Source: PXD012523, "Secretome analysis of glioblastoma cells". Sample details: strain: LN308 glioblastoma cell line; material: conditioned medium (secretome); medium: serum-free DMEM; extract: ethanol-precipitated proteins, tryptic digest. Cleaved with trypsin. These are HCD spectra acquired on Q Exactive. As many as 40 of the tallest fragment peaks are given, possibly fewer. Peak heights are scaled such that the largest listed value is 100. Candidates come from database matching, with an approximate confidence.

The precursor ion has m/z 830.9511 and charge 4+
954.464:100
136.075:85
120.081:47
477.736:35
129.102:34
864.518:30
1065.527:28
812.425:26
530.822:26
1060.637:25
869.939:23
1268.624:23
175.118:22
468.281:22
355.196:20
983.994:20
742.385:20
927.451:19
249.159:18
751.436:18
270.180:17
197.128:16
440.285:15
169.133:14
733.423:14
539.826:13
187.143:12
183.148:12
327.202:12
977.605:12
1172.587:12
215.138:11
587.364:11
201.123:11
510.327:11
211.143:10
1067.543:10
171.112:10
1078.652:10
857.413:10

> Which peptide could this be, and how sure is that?
1. LPSGLPVSLLTLYLDN(deam)NKISNIPDEYFKR | fairly high, 85%
2. LPSGLPVSLLTLYLDNN(deam)KISNIPDEYFKR | very low, 10%

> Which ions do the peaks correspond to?
imm. F = 120.081, imm. Y = 136.075, int PV-28 = 169.133, int GL = 171.112, y1 = 175.118, a2 = 183.148, int LT-28 = 187.143, int PV = 197.128, int SL = 201.123, b2 = 211.143, int LT = 215.138, a3 = 270.180, a4 = 327.202, b4 = 355.196, a5 = 440.285, b5 = 468.281, y7^2 = 477.736, int PVSLL = 510.327, b8-18 = 733.423, y5 = 742.385, b8 = 751.436, y13^2 = 812.425, y6 = 857.413, b9 = 864.518, y14^2 = 869.939, y15^2 = 927.451, y7 = 954.464, b10 = 977.605, y16^2 = 983.994, b11-18 = 1060.637, y17^2 = 1065.527, y8 = 1067.543, b11 = 1078.652, y19^2 = 1172.587, y10 = 1268.624

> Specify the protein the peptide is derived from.
Lumican (LUM, P51884), residues 199 to 227.

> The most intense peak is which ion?
What appears at m/z 954.464 is y7, namely the last 7 residues (PDEYFKR), charge 1+.

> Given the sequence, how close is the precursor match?
Against the calculated m/z of 830.9499, the error is +1.5 ppm.

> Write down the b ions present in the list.
b2, b4, b5, b8, b9, b10 and b11.